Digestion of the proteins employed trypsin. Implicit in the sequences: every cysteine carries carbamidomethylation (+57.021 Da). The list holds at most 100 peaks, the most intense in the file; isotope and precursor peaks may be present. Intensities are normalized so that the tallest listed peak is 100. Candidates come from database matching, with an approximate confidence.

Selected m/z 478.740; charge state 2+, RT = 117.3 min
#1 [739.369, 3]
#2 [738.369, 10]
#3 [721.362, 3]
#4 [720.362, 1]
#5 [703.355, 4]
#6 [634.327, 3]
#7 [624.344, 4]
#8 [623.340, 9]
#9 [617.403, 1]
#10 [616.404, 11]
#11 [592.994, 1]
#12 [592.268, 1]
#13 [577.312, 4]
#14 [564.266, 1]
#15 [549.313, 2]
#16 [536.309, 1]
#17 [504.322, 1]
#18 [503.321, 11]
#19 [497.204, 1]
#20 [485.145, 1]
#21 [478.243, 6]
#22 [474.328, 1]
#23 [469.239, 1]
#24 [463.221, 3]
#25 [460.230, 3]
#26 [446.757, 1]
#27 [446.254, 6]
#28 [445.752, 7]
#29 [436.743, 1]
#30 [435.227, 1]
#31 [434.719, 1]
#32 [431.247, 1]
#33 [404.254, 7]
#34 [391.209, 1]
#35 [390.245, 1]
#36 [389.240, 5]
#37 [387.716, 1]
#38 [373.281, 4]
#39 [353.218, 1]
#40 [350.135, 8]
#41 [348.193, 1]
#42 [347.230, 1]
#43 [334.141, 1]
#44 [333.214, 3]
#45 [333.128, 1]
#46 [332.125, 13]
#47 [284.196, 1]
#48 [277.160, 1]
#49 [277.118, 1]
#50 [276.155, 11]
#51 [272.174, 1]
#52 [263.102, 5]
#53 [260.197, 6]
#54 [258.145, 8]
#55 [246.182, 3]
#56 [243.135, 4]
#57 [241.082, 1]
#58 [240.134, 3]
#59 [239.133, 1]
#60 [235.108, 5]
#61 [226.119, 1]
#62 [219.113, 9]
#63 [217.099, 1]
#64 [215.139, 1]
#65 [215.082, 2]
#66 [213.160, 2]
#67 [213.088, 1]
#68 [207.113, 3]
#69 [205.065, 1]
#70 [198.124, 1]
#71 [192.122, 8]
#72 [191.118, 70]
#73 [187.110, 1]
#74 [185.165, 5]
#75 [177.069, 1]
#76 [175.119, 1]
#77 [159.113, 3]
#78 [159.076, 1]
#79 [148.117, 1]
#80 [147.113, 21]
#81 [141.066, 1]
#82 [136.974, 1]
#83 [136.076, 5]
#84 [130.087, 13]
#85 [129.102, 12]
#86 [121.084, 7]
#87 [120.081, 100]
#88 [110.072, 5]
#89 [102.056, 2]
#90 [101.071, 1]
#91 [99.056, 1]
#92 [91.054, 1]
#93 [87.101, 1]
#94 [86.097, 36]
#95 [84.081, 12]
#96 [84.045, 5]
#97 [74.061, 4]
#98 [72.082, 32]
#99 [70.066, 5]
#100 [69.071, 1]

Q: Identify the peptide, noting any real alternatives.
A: AFDSFIEK (0.99)

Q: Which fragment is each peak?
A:
84.045,immonium E-H2O
84.081,immonium K-NH3
86.097,immonium L/I
87.101,immonium L/I isotope
102.056,immonium E
120.081,immonium F
121.084,immonium F isotope
129.102,y(1)-H2O
130.087,y(1)-NH3
147.113,y(1)
148.117,y(1) isotope
191.118,a(2)
192.122,a(2) isotope
207.113,internal-SF-CO
215.139,internal-IE-CO
217.099,internal-SF-H2O
219.113,b(2)
235.108,internal-SF
243.135,internal-IE
258.145,y(2)-H2O
263.102,internal-FD
276.155,y(2)
277.160,y(2) isotope
332.125,internal-FDS-H2O
333.128,internal-FDS-H2O isotope
334.141,b(3)
348.193,internal-SFI
350.135,internal-FDS
389.240,y(3)
390.245,y(3) isotope
463.221,internal-DSFI
497.204,internal-FDSF
536.309,y(4)
623.340,y(5)
624.344,y(5) isotope
720.362,y(6)-H2O
738.369,y(6)
739.369,y(6) isotope